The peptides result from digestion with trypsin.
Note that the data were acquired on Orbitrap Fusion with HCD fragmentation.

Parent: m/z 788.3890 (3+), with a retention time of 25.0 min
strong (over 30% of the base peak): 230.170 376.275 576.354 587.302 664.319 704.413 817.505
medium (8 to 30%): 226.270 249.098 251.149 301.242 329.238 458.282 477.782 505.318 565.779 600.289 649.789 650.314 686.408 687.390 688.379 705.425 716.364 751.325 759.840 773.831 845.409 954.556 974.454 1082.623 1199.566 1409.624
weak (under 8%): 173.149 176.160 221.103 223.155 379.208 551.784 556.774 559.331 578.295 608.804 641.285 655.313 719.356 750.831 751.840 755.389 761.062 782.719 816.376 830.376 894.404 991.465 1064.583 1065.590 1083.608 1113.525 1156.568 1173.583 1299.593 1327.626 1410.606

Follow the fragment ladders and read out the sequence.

A neutral mass of 2362.145 Da follows from the precursor at m/z 788.3890 with charge 3+.

y ladder (C-terminus first), start = water + proton (19.018):
y1 376.275: +357.257 = K(+229.16)
y2 505.318: +129.043 = E
y3 576.354: +71.036 = A
y4 704.413: +128.059 = Q
y5 817.505: +113.092 = L/I
y6 954.556: +137.051 = H
y7 1082.623: +128.067 = Q
From the final y ion to the full peptide (MH+): 1280.53 = a stretch of undetermined residues

b series from the N-terminal end, starting value H+ (1.007):
b1 329.238: +328.231 = V with the terminal +229.16
b2 458.282: +129.044 = E
b4 716.364: +258.082 = tentatively E + E
b5 845.409: +129.045 = E
b6 974.454: +129.045 = E

Given the precursor mass, the b ion at 974.454 and the y ion at 1082.623 break bonds that are 307.08 apart: a mass that would fit C(+57.02) + F, or C(+57.02) + M(+15.99)

What the steps support is (+229.16)-VE[gap 258.082]EE[gap 307.08]QHLQAEK(+229.16); they leave the rest open. Each L may be isoleucine.

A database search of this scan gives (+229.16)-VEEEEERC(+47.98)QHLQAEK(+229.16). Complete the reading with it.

The gap of 258.082 is EE, calculated 258.085.
The gap of 307.08 is RC(+47.98), calculated 307.095.
The peptide's calculated mass is 2362.148 Da.

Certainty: fairly confident, 90%
Labelled peaks: cleaved tag at 230.170, y3 at 576.354, y4 at 704.413, y5 at 817.505, y1 at 376.275, b7++ at 565.779, y2 at 505.318, b5 at 845.409, y4-NH3 at 687.390, y6 at 954.556, b4 at 716.364, b2 at 458.282, b1 at 329.238, b6 at 974.454, a1 at 301.242, y7 at 1082.623, y4-H2O at 686.408, b10++ at 773.831, HL internal at 251.149, y6++ at 477.782, y7-NH3 at 1065.590, HL-CO internal at 223.155, b7-NH3 at 1113.525, QHL internal at 379.208, b12++ at 894.404, b7-H2O++ at 556.774, b11++ at 830.376, precursor-NH3+++ at 782.719, a3 at 559.331